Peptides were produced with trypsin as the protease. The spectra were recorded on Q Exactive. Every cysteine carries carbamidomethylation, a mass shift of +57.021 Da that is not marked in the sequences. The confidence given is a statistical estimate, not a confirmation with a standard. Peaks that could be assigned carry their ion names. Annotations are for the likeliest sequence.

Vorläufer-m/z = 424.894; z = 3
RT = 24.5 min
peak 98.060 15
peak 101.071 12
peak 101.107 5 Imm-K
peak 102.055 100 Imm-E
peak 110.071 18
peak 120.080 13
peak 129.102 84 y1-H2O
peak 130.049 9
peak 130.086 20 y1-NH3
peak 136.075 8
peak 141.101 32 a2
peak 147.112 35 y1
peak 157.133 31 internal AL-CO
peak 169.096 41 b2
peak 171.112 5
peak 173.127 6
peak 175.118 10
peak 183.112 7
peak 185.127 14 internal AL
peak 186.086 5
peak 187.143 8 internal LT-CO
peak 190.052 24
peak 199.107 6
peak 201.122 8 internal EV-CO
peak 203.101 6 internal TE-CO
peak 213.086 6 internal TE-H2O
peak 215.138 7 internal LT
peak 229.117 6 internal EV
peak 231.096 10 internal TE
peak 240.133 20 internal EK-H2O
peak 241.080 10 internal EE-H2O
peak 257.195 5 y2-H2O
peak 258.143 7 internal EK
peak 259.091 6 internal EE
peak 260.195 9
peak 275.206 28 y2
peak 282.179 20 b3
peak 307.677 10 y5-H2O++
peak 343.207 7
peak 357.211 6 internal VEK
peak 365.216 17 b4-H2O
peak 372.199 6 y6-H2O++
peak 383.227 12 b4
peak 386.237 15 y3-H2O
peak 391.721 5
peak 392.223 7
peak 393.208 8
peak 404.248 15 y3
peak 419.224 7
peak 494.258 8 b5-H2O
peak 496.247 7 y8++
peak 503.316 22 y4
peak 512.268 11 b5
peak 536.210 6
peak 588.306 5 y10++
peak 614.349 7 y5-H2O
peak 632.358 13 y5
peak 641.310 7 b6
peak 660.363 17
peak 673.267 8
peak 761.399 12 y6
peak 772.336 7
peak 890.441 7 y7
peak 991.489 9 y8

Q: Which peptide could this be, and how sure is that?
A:
1) PALTEEEVEKK, 99%

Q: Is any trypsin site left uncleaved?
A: 1 in total, after K10.

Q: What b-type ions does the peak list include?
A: b2, b3, b4, b5 and b6.